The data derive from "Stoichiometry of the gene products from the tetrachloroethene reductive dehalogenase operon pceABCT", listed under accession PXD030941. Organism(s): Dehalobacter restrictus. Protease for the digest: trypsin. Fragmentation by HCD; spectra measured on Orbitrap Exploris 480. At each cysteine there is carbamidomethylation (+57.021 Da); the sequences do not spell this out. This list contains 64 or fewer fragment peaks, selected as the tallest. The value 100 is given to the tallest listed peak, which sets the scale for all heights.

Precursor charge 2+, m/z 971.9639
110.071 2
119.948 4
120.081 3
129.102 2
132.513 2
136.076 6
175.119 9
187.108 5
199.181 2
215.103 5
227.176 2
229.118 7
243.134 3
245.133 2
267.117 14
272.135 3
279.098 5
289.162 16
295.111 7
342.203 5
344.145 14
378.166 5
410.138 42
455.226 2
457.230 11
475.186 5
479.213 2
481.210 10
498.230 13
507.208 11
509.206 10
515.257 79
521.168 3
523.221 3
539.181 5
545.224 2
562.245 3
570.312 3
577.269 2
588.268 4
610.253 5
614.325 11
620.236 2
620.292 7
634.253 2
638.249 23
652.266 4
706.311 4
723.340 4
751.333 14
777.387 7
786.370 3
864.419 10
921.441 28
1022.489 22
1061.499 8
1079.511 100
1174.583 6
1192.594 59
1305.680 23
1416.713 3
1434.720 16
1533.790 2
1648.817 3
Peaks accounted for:
* 175.119 = y1
* 289.162 = y2
* 515.257 = y4
* 614.325 = y5
* 777.387 = y6
* 1192.594 = y11
* 1305.680 = y12
* 1434.720 = y13
* 1533.790 = y14
* 1648.817 = y15
* 295.111 = b2
* 410.138 = b3
* 509.206 = b4
* 638.249 = b5
* 751.333 = b6
* 864.419 = b7
* 921.441 = b8
* 1022.489 = b9
* 1079.511 = b10
* 272.135 = y2-17
* 498.230 = y4-17
* 1174.583 = y11-18
* 1416.713 = y13-18
* 620.236 = b5-18
* 1061.499 = b10-18
* 267.117 = a2
* 481.210 = a4
* 610.253 = a5
* 723.340 = a6
* 187.108 = int. DV-28
* 199.181 = int. II-28
* 215.103 = int. DV
* 227.176 = int. II
* 229.118 = int. VE
* 243.134 = int. EI
* 279.098 = int. YD
* 342.203 = int. VEI
* 344.145 = int. DVE
* 378.166 = int. YDV
* 457.230 = int. DVEI
* 507.208 = int. YDVE
* 136.076 = imm(Y)
Peptide candidates:
1. MYDVEIIGTGSYVPENR [confident]
Elemental formula: C85H131N21O29S; Theoretical neutral mass: 1941.9142 Da; Precursor error: -0.5 ppm; Matched intensity: 90%; Bonds covered: 14 of 16; Protein: Beta-ketoacyl-[acyl-carrier-protein] synthase III (fabH, A0A857DMB1); Residues: 1-17; Organism: Dehalobacter restrictus; Neutral mass: 1941.913 Da; Order not shown by the fragments: M1-Y2, P14-E15